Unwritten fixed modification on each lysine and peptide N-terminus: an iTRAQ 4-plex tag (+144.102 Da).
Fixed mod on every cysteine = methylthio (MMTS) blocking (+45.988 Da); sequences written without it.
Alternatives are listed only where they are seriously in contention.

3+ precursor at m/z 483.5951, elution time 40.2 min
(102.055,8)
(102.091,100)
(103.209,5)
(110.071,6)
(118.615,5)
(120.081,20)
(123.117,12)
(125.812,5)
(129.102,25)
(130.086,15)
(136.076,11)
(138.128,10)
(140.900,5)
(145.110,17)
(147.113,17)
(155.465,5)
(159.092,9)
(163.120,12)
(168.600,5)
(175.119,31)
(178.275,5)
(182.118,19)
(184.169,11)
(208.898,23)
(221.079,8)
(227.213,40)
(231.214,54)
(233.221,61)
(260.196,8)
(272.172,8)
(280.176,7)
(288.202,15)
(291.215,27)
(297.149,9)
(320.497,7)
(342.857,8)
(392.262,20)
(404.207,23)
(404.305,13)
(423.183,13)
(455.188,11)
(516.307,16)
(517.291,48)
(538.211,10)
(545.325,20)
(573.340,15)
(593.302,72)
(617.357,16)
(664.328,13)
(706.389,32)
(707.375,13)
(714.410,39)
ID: QMIM(ox)APTVELR (99%)
Mods: oxidation on M4 | Precursor mass error: -1.0 ppm | Backbone bonds with an ion: 8 of 10 | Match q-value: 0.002 | Neutral mass: 1447.763 Da | Residues whose order the peaks leave open: Q1-M2, V8-E9
Annotated peaks: 102.055 Imm-E, 145.110 tag ion, 175.119 y1, 288.202 y2, 404.207 b2, 516.307 y4, 517.291 b3, 617.357 y5, 664.328 b4, 714.410 y6

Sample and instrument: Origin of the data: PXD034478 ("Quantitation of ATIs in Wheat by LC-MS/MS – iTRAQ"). The study covers Triticum aestivum and Triticum turgidum subsp. durum. Recorded for this sample: material: wholemeal flour (grain); extract: total extractable protein (50% 1-propanol, Tris-HCl, DTT), tryptic peptides; itraq mix: control cultivar (114, 116) and ATI-silenced line (115, 117). Proteins were subjected to digestion with trypsin. Mass spectrometer: Q Exactive HF.